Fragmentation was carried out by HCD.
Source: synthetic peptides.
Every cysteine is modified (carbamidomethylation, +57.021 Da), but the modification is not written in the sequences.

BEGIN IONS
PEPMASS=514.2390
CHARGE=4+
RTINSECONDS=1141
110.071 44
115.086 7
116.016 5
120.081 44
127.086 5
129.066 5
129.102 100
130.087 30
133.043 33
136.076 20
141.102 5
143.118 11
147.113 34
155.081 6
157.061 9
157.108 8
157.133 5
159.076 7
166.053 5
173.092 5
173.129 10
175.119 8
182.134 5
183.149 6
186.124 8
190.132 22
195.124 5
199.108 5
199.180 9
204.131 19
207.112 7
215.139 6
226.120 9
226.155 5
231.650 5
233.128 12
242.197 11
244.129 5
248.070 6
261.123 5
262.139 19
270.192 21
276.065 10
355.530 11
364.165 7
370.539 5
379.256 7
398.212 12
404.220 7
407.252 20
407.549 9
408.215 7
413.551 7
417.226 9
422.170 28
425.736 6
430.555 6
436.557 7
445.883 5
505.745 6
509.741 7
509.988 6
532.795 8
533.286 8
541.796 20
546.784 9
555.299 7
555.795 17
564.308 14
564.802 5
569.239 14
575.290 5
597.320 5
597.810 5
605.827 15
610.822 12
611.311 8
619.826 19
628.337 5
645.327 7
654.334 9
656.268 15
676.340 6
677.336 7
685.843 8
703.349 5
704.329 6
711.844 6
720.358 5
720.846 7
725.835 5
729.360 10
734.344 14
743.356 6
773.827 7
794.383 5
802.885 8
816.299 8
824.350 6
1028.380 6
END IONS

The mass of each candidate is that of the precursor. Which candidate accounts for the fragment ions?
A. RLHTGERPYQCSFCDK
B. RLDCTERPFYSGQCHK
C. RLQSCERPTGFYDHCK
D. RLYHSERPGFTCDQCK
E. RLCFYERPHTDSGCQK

Final answer: A, RLHTGERPYQCSFCDK.

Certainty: confident
Marked peaks: {"110.071": "immonium H", "120.081": "immonium F", "127.086": "b2-NH3(2+)", "129.102": "y1-H2O", "130.087": "y1-NH3", "133.043": "immonium C(cam)", "136.076": "immonium Y", "147.113": "y1", "159.076": "int. TG", "195.124": "b3-H2O(2+)", "204.131": "b3(2+)", "233.128": "int. PY-CO", "242.197": "a2", "244.129": "y2-H2O", "248.070": "int. CS", "261.123": "int. PY", "262.139": "y2", "270.192": "b2", "276.065": "int. CD", "379.256": "a3", "407.252": "b3", "413.551": "b10(3+)", "417.226": "b7-NH3(2+)", "422.170": "y3", "425.736": "b7(2+)", "509.741": "precursor-H2O(4+)", "509.988": "precursor-NH3(4+)", "546.784": "b9-H2O(2+)", "555.795": "b9(2+)", "569.239": "y4", "610.822": "b10-H2O(2+)", "611.311": "b10-NH3(2+)", "619.826": "b10(2+)", "656.268": "y5", "677.336": "b6-NH3", "734.344": "b12-H2O(2+)", "743.356": "b12(2+)", "773.827": "y12(2+)", "816.299": "y6", "824.350": "y13(2+)"}